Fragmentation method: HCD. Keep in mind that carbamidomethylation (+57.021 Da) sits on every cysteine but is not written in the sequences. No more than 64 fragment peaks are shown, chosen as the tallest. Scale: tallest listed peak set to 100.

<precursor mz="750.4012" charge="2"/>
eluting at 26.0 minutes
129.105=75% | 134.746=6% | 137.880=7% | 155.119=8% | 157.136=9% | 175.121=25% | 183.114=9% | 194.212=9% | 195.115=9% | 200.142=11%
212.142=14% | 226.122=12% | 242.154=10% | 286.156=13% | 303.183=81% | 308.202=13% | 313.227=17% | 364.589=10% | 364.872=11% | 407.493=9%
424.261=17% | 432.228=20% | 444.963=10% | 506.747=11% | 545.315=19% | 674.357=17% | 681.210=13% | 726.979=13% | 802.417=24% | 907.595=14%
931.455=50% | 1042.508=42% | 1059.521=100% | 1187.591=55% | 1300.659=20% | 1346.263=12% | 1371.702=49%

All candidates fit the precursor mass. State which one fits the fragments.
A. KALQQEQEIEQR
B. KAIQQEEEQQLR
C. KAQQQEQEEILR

It is A, KALQQEQEIEQR. The number of matched b and y ions is 12 for A, 8 for B and 4 for C.

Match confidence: secure
Matched peaks:
175.121,y1
183.114,b2-NH3
200.142,b2
242.154,internal LQ
286.156,y2-NH3
303.183,y2
313.227,b3
424.261,b4-NH3
432.228,y3
545.315,y4
674.357,y5
802.417,y6
931.455,y7
1042.508,y8-NH3
1059.521,y8
1187.591,y9
1300.659,y10
1371.702,y11